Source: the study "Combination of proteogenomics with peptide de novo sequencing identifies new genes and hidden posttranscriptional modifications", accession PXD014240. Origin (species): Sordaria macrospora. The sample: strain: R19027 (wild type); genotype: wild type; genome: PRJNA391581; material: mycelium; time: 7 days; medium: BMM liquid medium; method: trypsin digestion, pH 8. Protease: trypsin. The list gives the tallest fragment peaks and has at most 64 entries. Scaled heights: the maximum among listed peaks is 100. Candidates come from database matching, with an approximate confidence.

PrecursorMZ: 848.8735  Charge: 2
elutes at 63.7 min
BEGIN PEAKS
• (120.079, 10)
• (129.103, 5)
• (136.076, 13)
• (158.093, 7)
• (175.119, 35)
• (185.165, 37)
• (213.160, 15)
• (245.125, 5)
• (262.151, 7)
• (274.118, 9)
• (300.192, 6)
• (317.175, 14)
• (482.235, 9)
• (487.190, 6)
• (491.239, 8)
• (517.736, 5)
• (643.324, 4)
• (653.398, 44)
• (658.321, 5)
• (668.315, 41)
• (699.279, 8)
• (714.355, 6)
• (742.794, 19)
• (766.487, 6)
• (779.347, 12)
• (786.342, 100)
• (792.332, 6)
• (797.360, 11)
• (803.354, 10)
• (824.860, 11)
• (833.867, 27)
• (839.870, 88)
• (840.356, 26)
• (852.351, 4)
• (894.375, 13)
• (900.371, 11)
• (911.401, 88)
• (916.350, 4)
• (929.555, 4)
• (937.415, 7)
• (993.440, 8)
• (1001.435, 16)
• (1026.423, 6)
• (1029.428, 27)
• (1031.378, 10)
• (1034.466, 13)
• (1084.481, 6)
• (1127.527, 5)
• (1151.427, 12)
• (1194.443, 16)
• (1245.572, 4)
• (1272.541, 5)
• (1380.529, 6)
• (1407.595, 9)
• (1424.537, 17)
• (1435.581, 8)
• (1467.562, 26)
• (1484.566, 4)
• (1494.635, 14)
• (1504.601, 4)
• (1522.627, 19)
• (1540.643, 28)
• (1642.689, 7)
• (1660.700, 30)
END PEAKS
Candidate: LVSWYDNEWGYSR with a sodium ion in place of a proton (+21.982 Da) (unlocalised) (confidence 90%)
From protein: Glyceraldehyde-3-phosphate dehydrogenase (GPD, Q8WZN0)
Organism: Sordaria macrospora
Precursor neutral mass: 1695.732 Da
Peak labels: 136.076 imm. Y | 158.093 y1-NH3 | 175.119 y1 | 185.165 a2 | 213.160 b2 | 245.125 y2-NH3 | 262.151 y2 | 274.118 int SW | 300.192 b3 | 482.235 y4 | 487.190 int NEWG | 668.315 y5 | 699.279 y10(2+) | 742.794 y11(2+) | 779.347 y6-H2O | 786.342 b6 | 792.332 y12(2+) | 797.360 y6 | 839.870 parent-H2O(2+) | 840.356 parent-NH3(2+) | 894.375 y7-NH3 | 911.401 y7 | 1001.435 a8 | 1029.428 b8 | 1031.378 y8-NH3 | 1194.443 y9-NH3 | 1272.541 b10 | 1380.529 y10-NH3 | 1407.595 a11 | 1435.581 b11 | 1467.562 y11-NH3 | 1494.635 a12 | 1504.601 b12-H2O | 1522.627 b12